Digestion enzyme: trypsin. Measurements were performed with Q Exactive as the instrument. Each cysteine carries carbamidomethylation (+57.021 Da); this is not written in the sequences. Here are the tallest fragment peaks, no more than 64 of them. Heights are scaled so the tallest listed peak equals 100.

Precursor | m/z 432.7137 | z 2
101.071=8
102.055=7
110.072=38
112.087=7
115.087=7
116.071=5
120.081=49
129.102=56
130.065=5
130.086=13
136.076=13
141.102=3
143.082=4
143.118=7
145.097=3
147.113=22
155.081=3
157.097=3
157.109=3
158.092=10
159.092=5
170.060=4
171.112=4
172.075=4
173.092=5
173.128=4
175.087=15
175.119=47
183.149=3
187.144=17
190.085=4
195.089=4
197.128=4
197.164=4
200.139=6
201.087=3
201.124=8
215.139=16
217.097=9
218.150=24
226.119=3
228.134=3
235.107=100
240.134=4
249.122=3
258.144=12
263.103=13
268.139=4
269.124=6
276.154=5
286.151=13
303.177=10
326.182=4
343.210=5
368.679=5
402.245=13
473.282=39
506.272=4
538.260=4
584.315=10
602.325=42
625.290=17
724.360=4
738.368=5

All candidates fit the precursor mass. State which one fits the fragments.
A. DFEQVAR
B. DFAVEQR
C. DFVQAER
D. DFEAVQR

Candidate D, DFEAVQR.

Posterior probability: 99%
Peaks accounted for:
ion	m/z
Q immonium	101.071
E immonium	102.055
R-NH3 immonium	112.087
F immonium	120.081
int AV-CO	143.118
y1-H2O	157.109
y1-NH3	158.092
int AV	171.112
int EA-CO	173.092
y1	175.119
int VQ-CO	200.139
int EA	201.087
int VQ	228.134
a2	235.107
b2	263.103
y2-NH3	286.151
y2	303.177
y3	402.245
y4	473.282
y5-H2O	584.315
y5	602.325